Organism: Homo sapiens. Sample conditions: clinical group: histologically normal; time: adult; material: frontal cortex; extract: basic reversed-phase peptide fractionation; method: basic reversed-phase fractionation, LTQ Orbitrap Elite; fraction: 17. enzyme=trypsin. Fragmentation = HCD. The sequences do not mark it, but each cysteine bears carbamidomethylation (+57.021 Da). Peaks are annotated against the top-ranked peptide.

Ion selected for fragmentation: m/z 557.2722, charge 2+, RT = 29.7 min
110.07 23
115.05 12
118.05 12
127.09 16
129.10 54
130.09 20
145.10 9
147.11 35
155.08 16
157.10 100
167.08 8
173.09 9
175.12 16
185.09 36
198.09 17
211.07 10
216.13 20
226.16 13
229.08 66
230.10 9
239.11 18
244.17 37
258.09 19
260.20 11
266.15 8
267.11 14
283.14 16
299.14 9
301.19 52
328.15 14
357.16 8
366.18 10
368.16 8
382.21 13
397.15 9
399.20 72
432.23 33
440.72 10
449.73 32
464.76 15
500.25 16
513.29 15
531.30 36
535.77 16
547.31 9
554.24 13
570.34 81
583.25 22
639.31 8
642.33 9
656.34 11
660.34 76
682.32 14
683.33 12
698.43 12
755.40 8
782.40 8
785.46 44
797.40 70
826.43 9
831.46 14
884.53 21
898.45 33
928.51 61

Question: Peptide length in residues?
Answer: Peptide length = 10 residues.

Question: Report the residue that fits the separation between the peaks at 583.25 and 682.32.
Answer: For a gap of 99.07, the match is valine (V), with residue mass 99.07.

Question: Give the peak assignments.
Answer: 147.11: y1 +K; 244.17: y2 +P; 301.19: y3 +G; 432.23: y4 +M; 531.30: y5 +V; 266.15: y5++; 660.34: y6 +E; 797.40: y7 +H; 399.20: y7++; 898.45: y8 +T; 449.73: y8++; 500.25: y9++ +T; 115.05: b1 +(+43.01)-A; 583.25: b5; 682.32: b6 +V; 129.10: y1-H2O; 130.09: y1-NH3; 226.16: y2-H2O; 642.33: y6-H2O; 440.72: y8-H2O++; 198.09: b2-H2O; 299.14: b3-H2O; 127.09: int GP-CO; 155.08: int GP; 239.11: int TH; 267.11: int HE; 366.18: int HEV; 368.16: int THE; 110.07: H immonium

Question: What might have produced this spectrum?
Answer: (+43.01)-ATTHEVMGPK
P(correct): 0.99

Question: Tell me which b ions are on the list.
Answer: b1, b5 and b6.

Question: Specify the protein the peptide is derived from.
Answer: Clathrin coat assembly protein AP180 (SNAP91, O60641), residues 29 to 38.

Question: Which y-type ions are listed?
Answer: y1, y2, y3, y4, y5, y6, y7, y8 and y9.